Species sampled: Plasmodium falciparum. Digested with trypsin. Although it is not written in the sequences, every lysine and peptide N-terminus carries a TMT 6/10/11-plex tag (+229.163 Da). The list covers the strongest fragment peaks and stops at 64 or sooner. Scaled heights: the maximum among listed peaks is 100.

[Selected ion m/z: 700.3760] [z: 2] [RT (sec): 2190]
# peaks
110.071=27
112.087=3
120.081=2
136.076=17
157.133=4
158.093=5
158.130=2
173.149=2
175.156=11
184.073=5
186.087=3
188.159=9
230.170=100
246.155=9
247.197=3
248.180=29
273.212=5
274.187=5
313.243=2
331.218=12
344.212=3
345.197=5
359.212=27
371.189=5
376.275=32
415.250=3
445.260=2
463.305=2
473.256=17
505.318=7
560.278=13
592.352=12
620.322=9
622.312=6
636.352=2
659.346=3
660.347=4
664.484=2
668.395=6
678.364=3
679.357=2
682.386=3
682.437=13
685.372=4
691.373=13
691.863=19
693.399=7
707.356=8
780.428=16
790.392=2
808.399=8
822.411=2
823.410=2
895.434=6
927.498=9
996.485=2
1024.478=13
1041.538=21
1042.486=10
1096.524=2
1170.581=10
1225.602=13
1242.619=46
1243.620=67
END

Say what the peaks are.
376.275 is y1 +K, 505.318 is y2 +E, 592.352 is y3 +S, 693.399 is y4 +T, 780.428 is y5 +S, 927.498 is y6 +F, 1041.538 is y7 +N, 359.212 is b1 +E, 473.256 is b2 +N, 620.322 is b3 +F, 707.356 is b4 +S, 808.399 is b5 +T, 895.434 is b6 +S, 1024.478 is b7 +E, 790.392 is b5-H2O, 331.218 is a1, 445.260 is a2, 679.357 is a4, 996.485 is a7, 691.373 is p-H2O²⁺, 691.863 is p-NH3²⁺, 120.081 is immonium F, 230.170 is cleaved tag

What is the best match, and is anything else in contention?
ENFSTSEK
Probability correct: 0.99

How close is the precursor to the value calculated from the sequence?
The m/z calculates to 700.3771, so the error is -1.6 ppm.

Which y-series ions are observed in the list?
y1, y2, y3, y4, y5, y6 and y7.

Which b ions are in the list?
b1, b2, b3, b4, b5, b6 and b7.

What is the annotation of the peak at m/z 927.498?
m/z 927.498 is identified as y6, representing the last 6 residues (FSTSEK), charge 1+.